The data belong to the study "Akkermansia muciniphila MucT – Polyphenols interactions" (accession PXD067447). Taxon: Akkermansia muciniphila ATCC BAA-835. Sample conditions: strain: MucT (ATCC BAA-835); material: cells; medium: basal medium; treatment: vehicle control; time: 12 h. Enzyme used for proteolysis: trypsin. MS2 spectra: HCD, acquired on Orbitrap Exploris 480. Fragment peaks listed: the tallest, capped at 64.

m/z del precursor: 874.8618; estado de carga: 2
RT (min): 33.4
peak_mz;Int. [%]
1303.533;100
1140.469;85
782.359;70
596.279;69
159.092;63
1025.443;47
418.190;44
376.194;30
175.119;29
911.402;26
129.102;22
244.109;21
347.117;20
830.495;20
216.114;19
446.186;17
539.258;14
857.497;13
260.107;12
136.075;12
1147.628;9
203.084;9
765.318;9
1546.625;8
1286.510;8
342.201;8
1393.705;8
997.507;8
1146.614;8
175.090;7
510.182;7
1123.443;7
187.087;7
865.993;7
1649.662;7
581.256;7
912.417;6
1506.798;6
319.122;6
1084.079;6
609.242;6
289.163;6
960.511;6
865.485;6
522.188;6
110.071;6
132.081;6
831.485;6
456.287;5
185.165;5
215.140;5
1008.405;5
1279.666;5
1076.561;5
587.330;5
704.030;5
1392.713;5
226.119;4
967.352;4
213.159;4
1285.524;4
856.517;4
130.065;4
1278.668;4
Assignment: VCGWYDNEWGYSNR
Probability correct: 0.99
Modified residues: none | Chemical formula: C78H101N21O24S | Precursor error: +2.4 ppm | Share of listed intensity explained: 76% | From protein: Glyceraldehyde-3-phosphate dehydrogenase (Amuc_1417, B2UKW7) | Neutral mass: 1747.709 Da | Stretches of unproven order: none
Peak assignments:
175.119  y_1
289.163  y_2
376.194  y_3
539.258  y_4
596.279  y_5
782.359  y_6
911.402  y_7
1025.443  y_8
1140.469  y_9
1303.533  y_10
1546.625  y_12
1649.662  y_13
203.084  b_2
260.107  b_3
446.186  b_4
609.242  b_5
967.352  b_8
1008.405  y_8-NH3
1123.443  y_9-NH3
1285.524  y_10-H2O
1286.510  y_10-NH3
175.090  a_2
418.190  a_4
581.256  a_5
216.114  int(GW-CO)
244.109  int(GW)
347.117  int(CGW)
510.182  int(CGWY)
136.075  Imm-Y
159.092  Imm-W